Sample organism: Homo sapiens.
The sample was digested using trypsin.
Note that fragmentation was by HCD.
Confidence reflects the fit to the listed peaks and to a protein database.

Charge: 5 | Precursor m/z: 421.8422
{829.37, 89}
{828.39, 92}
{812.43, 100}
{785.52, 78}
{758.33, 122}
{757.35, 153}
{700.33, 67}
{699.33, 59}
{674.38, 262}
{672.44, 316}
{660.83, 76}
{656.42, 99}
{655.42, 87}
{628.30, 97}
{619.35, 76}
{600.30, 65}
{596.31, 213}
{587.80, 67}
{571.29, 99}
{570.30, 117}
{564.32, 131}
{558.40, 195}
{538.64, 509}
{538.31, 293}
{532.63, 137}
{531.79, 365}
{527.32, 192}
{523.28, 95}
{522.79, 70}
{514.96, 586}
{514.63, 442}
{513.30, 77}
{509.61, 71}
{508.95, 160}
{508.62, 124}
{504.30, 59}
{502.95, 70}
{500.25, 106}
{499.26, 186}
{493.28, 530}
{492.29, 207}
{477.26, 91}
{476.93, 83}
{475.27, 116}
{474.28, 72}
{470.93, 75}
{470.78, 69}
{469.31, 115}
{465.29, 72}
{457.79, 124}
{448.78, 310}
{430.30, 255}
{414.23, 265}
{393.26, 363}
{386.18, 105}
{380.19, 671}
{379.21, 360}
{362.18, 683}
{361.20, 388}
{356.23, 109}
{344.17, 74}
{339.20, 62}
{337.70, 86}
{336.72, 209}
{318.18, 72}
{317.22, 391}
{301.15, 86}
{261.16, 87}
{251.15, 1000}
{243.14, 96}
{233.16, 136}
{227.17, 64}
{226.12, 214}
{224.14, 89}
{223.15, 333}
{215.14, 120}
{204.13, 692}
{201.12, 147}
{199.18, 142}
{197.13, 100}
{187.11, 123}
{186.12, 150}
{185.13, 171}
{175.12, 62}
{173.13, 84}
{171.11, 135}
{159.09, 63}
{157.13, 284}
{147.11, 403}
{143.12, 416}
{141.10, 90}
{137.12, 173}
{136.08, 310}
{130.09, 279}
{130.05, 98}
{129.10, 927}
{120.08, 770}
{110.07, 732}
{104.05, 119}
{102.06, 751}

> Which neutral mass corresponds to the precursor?
The value is 2104.175 Da, the product of (m/z − 1.00728) and 5.

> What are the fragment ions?
147.11 [y1] | 204.13 [y2] | 317.22 [y3] | 430.30 [y4] | 558.40 [y5] | 672.44 [y6] | 336.72 [y6^2+] | 785.52 [y7] | 393.26 [y7^2+] | 457.79 [y8^2+] | 476.93 [y12^3+] | 514.63 [y13^3+] | 538.31 [y14^3+] | 251.15 [b2] | 380.19 [b3] | 493.28 [b4] | 564.32 [b5] | 339.20 [b6^2+] | 474.28 [b8^2+] | 531.79 [b9^2+] | 596.31 [b10^2+] | 660.83 [b11^2+] | 129.10 [y1-H2O] | 130.09 [y1-NH3] | 186.12 [y2-H2O] | 187.11 [y2-NH3] | 655.42 [y6-NH3] | 448.78 [y8-H2O^2+] | 513.30 [y9-H2O^2+] | 362.18 [b3-H2O] | 475.27 [b4-H2O] | 523.28 [b9-NH3^2+] | 587.80 [b10-NH3^2+] | 223.15 [a2] | 143.12 [internal-LG-CO] | 157.13 [internal-LA-CO] | 171.11 [internal-LG] | 185.13 [internal-LA] | 199.18 [internal-LL-CO] | 227.17 [internal-LL] | 243.14 [internal-NK] | 356.23 [internal-LNK] | 386.18 [internal-RND] | 469.31 [internal-LNKL] | 499.26 [internal-IRND] | 102.06 [E immonium] | 110.07 [H immonium] | 477.26 [y12^3+ isotope] | 514.96 [y13^3+ isotope] | 538.64 [y14^3+ isotope]

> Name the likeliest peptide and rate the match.
HLQ(+0.98)LAIRNDEELNKLLGK
Certainty: highly likely, 90%
Not ruled out: HLQLAIRN(+0.98)DEELNKLLGK [less likely, 10%]
These differ only in where the modification sits.

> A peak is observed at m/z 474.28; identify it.
m/z 474.28 is labelled b8^2+, which refers to the first 8 residues (HLQLAIRN), charge 2+.

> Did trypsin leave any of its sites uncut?
2 left uncut: after R7 and K14.

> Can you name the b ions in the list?
b2, b3, b4, b5, b6, b8, b9, b10 and b11.